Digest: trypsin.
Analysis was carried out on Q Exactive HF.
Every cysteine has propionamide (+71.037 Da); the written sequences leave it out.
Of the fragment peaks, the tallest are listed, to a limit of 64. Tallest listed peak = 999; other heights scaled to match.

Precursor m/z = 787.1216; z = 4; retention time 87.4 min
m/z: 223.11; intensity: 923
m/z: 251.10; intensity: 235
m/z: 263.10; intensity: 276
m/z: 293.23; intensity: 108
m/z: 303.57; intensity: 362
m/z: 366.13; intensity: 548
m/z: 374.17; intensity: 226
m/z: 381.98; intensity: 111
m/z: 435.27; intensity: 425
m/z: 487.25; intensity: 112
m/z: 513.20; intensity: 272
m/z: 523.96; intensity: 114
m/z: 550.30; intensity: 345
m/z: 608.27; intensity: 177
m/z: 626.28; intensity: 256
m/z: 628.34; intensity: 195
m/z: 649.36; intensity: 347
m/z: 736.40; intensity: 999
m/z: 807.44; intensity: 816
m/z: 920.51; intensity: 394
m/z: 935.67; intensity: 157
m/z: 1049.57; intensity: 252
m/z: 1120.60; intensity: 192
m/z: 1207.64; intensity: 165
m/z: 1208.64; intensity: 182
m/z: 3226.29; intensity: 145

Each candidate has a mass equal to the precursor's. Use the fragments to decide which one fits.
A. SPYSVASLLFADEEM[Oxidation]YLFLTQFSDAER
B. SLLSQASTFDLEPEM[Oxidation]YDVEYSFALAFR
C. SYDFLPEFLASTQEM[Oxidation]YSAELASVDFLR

Option: C; peptide: SYDFLPEFLASTQEM[Oxidation]YSAELASVDFLR. A count of matched b and y ions gives 0 for A, 0 for B and 13 for C.

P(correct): 99%
Peaks accounted for: {"a2": 223.11, "b2": 251.10, "DF internal": 263.10, "b3": 366.13, "PEF internal": 374.17, "y3": 435.27, "FLPE internal": 487.25, "b4": 513.20, "y4": 550.30, "b5-H2O": 608.27, "b5": 626.28, "y5": 649.36, "y6": 736.40, "y7": 807.44, "y8": 920.51, "y9": 1049.57, "y10": 1120.60, "y11": 1207.64, "y11 M+1": 1208.64}